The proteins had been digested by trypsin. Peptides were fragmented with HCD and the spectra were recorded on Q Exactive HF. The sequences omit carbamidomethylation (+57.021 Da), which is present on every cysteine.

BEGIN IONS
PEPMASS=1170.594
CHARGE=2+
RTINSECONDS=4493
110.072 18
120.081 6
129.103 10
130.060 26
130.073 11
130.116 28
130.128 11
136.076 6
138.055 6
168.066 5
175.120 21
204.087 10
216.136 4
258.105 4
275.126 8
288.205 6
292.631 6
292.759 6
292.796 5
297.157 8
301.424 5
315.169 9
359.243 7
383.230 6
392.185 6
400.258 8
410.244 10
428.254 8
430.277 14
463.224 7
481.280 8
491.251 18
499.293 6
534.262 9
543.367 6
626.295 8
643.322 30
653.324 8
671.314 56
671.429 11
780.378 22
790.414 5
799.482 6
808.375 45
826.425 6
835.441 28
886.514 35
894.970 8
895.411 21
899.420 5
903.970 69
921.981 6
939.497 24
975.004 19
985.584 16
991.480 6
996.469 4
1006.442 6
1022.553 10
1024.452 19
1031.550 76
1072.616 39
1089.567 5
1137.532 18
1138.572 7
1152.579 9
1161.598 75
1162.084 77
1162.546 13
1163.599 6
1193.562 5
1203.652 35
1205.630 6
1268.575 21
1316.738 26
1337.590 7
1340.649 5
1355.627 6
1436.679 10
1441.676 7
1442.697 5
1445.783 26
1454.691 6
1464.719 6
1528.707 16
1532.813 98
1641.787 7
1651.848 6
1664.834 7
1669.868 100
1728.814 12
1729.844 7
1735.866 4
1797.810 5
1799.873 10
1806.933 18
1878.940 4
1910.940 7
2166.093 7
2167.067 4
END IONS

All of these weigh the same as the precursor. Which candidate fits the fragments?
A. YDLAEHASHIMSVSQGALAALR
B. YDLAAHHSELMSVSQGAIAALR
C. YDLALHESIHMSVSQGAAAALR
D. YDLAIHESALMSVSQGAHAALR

The answer is B, YDLAAHHSELMSVSQGAIAALR. Per candidate, the matched b and y ions number 27 for A, 37 for B, 13 for C and 12 for D.

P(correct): 99%
Labelled peaks: 110.07 (H immonium), 136.08 (Y immonium), 175.12 (y1), 275.13 (int HH), 288.21 (y2), 297.16 (int VSQ-H2O), 315.17 (int VSQ), 359.24 (y3), 392.19 (b3), 430.28 (y4), 463.22 (b4), 534.26 (b5), 543.37 (y5), 643.32 (a6), 671.31 (b6), 671.43 (y7), 780.38 (a7), 799.48 (y8), 808.38 (b7), 826.43 (y16-H2O(2+)), 835.44 (y16(2+)), 886.51 (y9), 894.97 (y17-H2O(2+)), 895.41 (b8), 899.42 (b17(2+)), 903.97 (y17(2+)), 939.50 (y18(2+)), 975.00 (y19(2+)), 985.58 (y10), 991.48 (b19(2+)), 1006.44 (b9-H2O), 1022.55 (y20-H2O(2+)), 1024.45 (b9), 1031.55 (y20(2+)), 1072.62 (y11), 1137.53 (b10), 1161.60 (precursor-H2O(2+)), 1162.08 (precursor-NH3(2+)), 1203.65 (y12), 1268.58 (b11), 1316.74 (y13), 1337.59 (b12-H2O), 1355.63 (b12), 1436.68 (b13-H2O), 1445.78 (y14), 1454.69 (b13), 1532.81 (y15), 1651.85 (y16-H2O), 1669.87 (y16), 1797.81 (b17), 1806.93 (y17), 1910.94 (b18), 2166.09 (b21)